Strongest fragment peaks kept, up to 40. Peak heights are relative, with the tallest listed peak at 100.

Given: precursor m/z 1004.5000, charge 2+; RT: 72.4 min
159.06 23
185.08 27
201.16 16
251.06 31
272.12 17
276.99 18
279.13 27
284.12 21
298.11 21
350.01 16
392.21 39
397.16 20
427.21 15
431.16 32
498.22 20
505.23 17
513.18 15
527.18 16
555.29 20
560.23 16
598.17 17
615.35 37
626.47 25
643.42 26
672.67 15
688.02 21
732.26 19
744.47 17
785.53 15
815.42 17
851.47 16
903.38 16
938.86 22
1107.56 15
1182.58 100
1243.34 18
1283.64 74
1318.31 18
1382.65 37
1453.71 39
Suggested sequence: DYIYAVTPLLEDALMDR[Label:13C(6)15N(4)] (prob. 99%)
Mods: a heavy SILAC label on R17
Chemical formula: C84[13C]6H140N16[15N]4O29S
Calculated mass: 2006.9898 Da
Error: -2.2 ppm
Explained intensity: 52%
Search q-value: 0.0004
Precursor neutral mass: 2006.985 Da
Labelled peaks:
  185.08 y1
  251.06 a2
  279.13 b2
  392.21 b3
  431.16 y3
  527.18 a4 or y4-NH3
  555.29 b4
  598.17 a5
  615.35 y5
  626.47 b5
  1182.58 y10
  1283.64 y11
  1382.65 y12
  1453.71 y13

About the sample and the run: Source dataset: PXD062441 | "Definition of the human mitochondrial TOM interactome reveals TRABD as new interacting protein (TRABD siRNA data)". Sample source (organism): Homo sapiens. Experimental condition: strain: HEK293 Flp-In T-REx; material: whole cell lysate; medium: SILAC DMEM high glucose with 10% dialyzed FBS; time: 72 h after siRNA transfection; silac mix: TRABD siRNA versus non-targeting siRNA. Enzyme used for proteolysis: trypsin. Instrument and fragmentation method: Orbitrap Ascend, HCD. Fragment m/z values are accurate only to about 0.5.